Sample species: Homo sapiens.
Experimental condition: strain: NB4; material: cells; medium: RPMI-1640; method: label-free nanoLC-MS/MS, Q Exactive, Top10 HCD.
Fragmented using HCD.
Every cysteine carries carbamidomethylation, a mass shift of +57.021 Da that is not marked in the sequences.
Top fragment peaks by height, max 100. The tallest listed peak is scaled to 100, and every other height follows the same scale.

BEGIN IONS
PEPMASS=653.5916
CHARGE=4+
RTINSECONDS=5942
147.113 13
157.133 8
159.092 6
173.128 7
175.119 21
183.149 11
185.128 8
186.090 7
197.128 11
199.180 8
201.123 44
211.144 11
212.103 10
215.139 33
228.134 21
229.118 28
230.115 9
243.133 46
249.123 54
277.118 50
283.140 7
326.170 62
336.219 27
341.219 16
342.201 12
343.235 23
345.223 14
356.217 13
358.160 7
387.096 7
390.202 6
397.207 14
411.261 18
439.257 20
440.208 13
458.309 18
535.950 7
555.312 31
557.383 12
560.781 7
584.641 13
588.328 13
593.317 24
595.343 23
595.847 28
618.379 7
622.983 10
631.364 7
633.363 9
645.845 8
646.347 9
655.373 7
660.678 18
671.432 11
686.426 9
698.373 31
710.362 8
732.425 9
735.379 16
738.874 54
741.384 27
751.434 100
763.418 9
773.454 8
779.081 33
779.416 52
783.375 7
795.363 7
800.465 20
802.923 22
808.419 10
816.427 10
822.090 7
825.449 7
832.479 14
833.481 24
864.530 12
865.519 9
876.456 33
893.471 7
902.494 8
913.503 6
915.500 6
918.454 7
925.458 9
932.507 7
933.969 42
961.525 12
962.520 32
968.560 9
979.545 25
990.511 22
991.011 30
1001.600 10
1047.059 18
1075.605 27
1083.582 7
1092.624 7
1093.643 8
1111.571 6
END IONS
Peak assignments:
mz,ion
249.123,a2
738.874,y13++
779.416,y20+++ M+1
277.118,b2
933.969,y16++
876.456,y15++
779.081,y20+++
698.373,y18+++
991.011,y17++ M+1
741.384,y19+++
336.219,y6++
990.511,y17++
802.923,y14++
175.119,y1
228.134,int. GGI
1047.059,y18++
660.678,y17+++
341.219,int. GGII
588.328,y10++
356.217,int. IEL
584.641,y15+++
342.201,int. LLD
557.383,y4
671.432,y6
622.983,y16+++
925.458,y16-NH3++
646.347,y11++ M+1
645.845,y11++
710.362,y12++
822.090,y21+++
358.160,int. EDL
1111.571,y19++
390.202,b3
915.500,y8
Peptide candidates:
1. FEIELLDFKGEDLFEDGGIIRR (very high)
PTMs: none | Calculated mass: 2610.3330 Da | Precursor error: +1.7 ppm | Share of listed intensity explained: 41% | Bonds covered: 16 of 21 | Protein match: Peptidyl-prolyl cis-trans isomerase FKBP5 (FKBP5, Q13451) | Position in protein: 130-151 | Taxon: Homo sapiens | Residues the ladder does not order: L13-F14, E15-D16, I19-R21